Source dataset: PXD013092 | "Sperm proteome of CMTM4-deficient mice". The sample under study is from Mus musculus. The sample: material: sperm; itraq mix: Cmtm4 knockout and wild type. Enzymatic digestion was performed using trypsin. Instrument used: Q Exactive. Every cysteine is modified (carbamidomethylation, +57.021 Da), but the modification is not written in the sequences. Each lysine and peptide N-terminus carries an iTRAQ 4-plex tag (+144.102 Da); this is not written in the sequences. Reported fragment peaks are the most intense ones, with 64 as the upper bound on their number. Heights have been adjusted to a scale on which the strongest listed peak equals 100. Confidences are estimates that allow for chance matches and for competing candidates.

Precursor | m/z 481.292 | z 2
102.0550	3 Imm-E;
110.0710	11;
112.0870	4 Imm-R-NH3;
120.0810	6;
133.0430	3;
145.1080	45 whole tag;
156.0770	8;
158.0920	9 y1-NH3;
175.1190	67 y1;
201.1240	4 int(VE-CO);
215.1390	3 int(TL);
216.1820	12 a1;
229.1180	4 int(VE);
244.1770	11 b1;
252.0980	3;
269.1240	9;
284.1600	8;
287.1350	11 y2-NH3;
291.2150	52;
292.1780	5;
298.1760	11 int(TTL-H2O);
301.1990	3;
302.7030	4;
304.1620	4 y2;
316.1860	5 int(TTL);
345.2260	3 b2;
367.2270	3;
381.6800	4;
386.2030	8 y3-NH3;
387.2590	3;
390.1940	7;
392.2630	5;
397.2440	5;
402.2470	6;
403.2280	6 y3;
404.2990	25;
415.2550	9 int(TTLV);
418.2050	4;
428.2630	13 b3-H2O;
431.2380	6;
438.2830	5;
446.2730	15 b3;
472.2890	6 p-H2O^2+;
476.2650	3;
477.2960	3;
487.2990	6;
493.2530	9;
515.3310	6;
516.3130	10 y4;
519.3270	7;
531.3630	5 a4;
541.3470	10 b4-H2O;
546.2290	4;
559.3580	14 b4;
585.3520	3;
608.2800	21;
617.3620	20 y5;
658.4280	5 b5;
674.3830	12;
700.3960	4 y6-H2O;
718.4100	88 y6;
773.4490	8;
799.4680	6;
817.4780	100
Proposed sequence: VTTLVER, very high
Elemental formula: C39[13C]3H76N11[15N]O13; Monoisotopic mass: 960.5726 Da; Share of listed intensity explained: 52%; Backbone bonds with an ion: 6 of 6; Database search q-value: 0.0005; Protein match: Coiled-coil domain-containing protein 183 (Ccdc183, A2AJB1); Protein's organism: Mus musculus